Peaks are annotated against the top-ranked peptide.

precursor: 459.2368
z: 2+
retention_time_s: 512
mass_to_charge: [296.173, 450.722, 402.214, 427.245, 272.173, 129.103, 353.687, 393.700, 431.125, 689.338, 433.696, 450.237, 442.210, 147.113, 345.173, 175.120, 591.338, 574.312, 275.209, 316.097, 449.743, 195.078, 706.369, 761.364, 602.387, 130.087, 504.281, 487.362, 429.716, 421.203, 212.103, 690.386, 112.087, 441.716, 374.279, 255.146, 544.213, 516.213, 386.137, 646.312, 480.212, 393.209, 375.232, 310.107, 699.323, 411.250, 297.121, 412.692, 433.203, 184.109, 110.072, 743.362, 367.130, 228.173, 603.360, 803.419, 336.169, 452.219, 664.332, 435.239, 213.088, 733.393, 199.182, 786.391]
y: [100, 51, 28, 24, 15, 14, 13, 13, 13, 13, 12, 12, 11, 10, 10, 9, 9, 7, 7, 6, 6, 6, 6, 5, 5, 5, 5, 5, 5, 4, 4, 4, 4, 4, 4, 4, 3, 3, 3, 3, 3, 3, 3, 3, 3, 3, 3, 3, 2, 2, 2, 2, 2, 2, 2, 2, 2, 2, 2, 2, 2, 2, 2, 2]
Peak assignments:
175.12,y1
272.17,y2
591.34,y4
296.17,y4^2
706.37,y5
353.69,y5^2
803.42,y6
402.21,y6^2
212.10,b2
255.15,y2-17
411.25,y3-17
574.31,y4-17
689.34,y5-17
345.17,y5-17^2
786.39,y6-17
393.21,y6-18^2
393.70,y6-17^2
195.08,b2-17
310.11,b3-17
184.11,a2
450.72,precursor-17^2
213.09,int. PD
112.09,immonium R-17
Proposed peptides: {"NPDYRPR": 0.98}
Modified residues: none
Elemental formula: C39H60N14O12
Intensity explained: 59%
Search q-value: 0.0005
Source protein: Family 1 extracellular solute-binding protein (DEACI_1562, A0A8S0W7L6)
Position in protein: 386-392
Neutral mass: 916.459 Da
Specificity: one end was not made by the enzyme
Residues the ladder does not order: Y4-R5

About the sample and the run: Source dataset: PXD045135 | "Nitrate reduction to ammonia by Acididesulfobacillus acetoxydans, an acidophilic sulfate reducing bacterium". The material is from Acididesulfobacillus acetoxydans. Recorded for this sample: strain: DSM 29876; material: cells; medium: anoxic basal medium with glycerol and yeast extract; time: mid-exponential phase; treatment: sulfate as electron acceptor (20 mM sulfate). The proteins underwent trypsin digestion. The fragmentation method was HCD, and the measurements were made on Orbitrap Exploris 480.